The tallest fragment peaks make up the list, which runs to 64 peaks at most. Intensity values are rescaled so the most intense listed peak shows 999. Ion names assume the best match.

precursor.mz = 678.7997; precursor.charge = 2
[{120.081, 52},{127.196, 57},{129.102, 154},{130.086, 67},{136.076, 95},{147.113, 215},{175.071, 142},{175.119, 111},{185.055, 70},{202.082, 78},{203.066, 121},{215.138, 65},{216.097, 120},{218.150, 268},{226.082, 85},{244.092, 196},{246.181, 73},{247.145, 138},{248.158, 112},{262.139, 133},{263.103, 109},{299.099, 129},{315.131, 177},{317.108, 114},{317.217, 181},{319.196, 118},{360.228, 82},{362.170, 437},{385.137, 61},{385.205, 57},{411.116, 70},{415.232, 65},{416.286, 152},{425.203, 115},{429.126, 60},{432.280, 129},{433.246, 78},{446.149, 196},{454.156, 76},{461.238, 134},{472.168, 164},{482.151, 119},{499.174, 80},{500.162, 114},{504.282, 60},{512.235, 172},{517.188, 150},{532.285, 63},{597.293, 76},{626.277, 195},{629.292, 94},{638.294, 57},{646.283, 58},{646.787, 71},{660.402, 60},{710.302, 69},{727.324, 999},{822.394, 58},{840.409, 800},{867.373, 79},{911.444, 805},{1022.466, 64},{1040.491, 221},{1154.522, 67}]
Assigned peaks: 147.113 = y1 +K; 262.139 = y2 +D; 425.203 = y3 +Y; 512.235 = y4 +S; 626.277 = y5 +N; 727.324 = y6 +T; 840.409 = y7 +I; 911.444 = y8 +A; 1040.491 = y9 +E; 1154.522 = y10 +N; 203.066 = b2 +DS; 317.108 = b3 +N; 446.149 = b4 +E; 517.188 = b5 +A; 129.102 = y1-H2O; 130.086 = y1-NH3; 710.302 = y6-NH3; 822.394 = y7-H2O; 185.055 = b2-H2O; 299.099 = b3-H2O; 429.126 = b4-NH3; 499.174 = b5-H2O; 500.162 = b5-NH3; 175.071 = a2; 202.082 = SN internal; 215.138 = IT internal; 216.097 = TN internal; 226.082 = NE-H2O internal; 244.092 = NE internal; 315.131 = NEA internal; 136.076 = immonium Y
Plausible peptides:
  DSNEAITNSYDK	99%
Modifications: none | Molecular formula: C55H85N15O25 | Precursor mass error: +0.5 ppm | Explained intensity: 63% | Cleavages seen: 10 of 11 | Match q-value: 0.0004 | Observed mass: 1355.585 Da | Peptide ends: one end was not made by the enzyme

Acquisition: Protease used: trypsin. Fragmented using HCD.